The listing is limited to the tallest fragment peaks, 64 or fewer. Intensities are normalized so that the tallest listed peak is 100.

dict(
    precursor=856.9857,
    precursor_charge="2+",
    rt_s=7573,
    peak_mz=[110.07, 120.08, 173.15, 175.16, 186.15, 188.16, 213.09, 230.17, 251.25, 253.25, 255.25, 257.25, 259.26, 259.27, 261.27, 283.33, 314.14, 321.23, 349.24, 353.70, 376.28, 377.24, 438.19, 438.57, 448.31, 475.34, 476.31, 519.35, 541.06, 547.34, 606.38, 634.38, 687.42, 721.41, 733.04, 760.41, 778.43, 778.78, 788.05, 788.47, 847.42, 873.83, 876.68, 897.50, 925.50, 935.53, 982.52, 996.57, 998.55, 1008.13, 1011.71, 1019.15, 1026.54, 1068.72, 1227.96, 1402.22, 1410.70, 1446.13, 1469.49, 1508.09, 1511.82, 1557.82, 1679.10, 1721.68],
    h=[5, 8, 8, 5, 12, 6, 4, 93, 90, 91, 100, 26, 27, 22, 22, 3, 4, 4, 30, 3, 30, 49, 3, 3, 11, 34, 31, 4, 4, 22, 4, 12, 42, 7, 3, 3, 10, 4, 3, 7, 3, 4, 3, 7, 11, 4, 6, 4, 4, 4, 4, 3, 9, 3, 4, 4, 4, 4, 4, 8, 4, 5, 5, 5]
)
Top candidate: [TMT6plex]-FVASSGFTPDVK[TMT6plex] (confident)
Modified residues: a TMT 6/10/11-plex tag on the N-terminus and a TMT 6/10/11-plex tag on K12; Theoretical neutral mass: 1711.9551 Da; Precursor mass error: +1.0 ppm; Intensity explained: 45%; Bond coverage: 10 of 11; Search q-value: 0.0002; From protein: Transducin beta-like protein 2 (MGAL_10B073815, A0A8B6FIK6); Protein positions: 242-253; Species: Mytilus galloprovincialis; Order not shown by the fragments: P9-D10
Annotation:
120.08,imm F
230.17,cleaved tag
314.14,int(TPD)
349.24,a1
376.28,y1
377.24,b1
448.31,a2
475.34,y2
476.31,b2
519.35,a3
547.34,b3
606.38,a4
634.38,b4
687.42,y4
721.41,b5
760.41,b6-H2O
778.43,b6
788.47,y5
897.50,a7
925.50,b7
935.53,y6
998.55,a8
1026.54,b8

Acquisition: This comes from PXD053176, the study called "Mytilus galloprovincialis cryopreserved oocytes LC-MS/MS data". Sample origin: Mytilus galloprovincialis. Sample details: material: oocytes; multiplexed conditions: seawater control, DMSO 1.5 M, ethylene glycol 1.5 M, each cryoprotectant with flash freezing or monitored slow freezing; fraction: 7. Proteolysis: trypsin. Which instrument? LTQ Orbitrap Elite.